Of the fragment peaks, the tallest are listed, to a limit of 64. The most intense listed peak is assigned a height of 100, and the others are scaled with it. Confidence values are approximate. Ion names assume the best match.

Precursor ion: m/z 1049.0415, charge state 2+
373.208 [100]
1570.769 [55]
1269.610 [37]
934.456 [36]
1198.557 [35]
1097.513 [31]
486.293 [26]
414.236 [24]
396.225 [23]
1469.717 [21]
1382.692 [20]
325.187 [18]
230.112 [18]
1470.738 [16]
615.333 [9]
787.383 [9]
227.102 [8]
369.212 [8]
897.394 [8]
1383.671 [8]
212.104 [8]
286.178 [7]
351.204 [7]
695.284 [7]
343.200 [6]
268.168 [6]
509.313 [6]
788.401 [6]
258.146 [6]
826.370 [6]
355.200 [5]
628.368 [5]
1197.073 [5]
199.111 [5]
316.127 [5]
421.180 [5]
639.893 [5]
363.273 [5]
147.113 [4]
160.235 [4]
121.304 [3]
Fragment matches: y1 (147.113); b3-H2O (212.104); PE internal (227.102); b3 (230.112); y2-H2O (258.146); ATL-H2O internal (268.168); ATL internal (286.178); b4-H2O (325.187); b4 (343.200); y3-H2O (355.200); y3 (373.208); b5-H2O (396.225); b5 (414.236); y4 (486.293); b6-H2O (509.313); y5 (615.333); b7 (628.368); y7 (787.383); y8 (934.456); y9 (1097.513); y10 (1198.557); y11 (1269.610); y12 (1382.692); y13 (1469.717); y14 (1570.769)
Sequences that fit:
1) GATLALTSLATYFGDELPEK, confident, 99%
Modifications: none | Chemical formula: C95H149N21O32 | Share of listed intensity explained: 84% | Bonds covered: 15 of 19 | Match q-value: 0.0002 | From protein: TATA-binding protein-associated factor 172 (LOC113494733, A0A7E5VKZ2) | Location: 1068-1087 | Measured neutral mass: 2096.068 Da

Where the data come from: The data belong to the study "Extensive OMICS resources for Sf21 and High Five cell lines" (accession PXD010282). Species listed for the study: Spodoptera frugiperda and Trichoplusia ni. Sample details: strain: High Five; material: cells; extract: tryptic peptides, high pH reversed-phase prefractionated; method: MaxQuant Andromeda peak list, HCD FTMS. For digestion, trypsin was used. Fragments with a clear isotope pattern were recalculated as singly charged ions.